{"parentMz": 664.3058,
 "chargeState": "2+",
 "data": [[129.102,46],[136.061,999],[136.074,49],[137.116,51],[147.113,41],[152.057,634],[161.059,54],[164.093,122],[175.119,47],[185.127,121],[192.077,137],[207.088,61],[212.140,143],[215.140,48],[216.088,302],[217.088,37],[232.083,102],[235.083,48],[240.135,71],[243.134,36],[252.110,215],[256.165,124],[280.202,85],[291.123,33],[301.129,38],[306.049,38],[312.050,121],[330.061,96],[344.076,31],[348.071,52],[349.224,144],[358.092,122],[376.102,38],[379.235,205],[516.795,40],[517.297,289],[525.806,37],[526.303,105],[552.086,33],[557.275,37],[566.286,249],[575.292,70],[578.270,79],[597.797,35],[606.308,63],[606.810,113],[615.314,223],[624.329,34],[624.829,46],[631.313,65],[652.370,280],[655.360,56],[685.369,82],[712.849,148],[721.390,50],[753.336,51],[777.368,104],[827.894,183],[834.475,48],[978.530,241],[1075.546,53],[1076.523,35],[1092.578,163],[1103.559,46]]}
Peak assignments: y1 +R[Label:13C(6)15N(4)] 185.127 | y2 +A 256.165 | y6 652.370 | b2 +HN 252.110 | y7-H3PO4 721.390 | y8-H3PO4 834.475 | y10-H3PO4 978.530 | y11-H3PO4 1092.578 | b2-NH3 235.083 | b3-H2O 291.123 | b6-H3PO4 578.270 | precursor-H3PO4 2+ 615.314
Suggested sequence: HNGSLS[Phospho]PGLEAR[Label:13C(6)15N(4)]
Estimated confidence: firm
PTMs: phosphorylation on S6 and a heavy SILAC label on R12
Chemical formula: C45[13C]6H85N14[15N]4O21P
Precursor mass error: +1.0 ppm
Share of listed intensity explained: 22%
Backbone bonds with an ion: 4 of 11
Source protein: 182 kDa tankyrase-1-binding protein (TNKS1BP1, Q9C0C2)
Residues: 1380-1391
Order not shown by the fragments: H1-N2, G3-S6, P7-E10

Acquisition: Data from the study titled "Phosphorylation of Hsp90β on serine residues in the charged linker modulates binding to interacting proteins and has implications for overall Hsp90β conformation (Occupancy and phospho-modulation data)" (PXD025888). The sample analysed here came from Homo sapiens. Instrument: Orbitrap Fusion.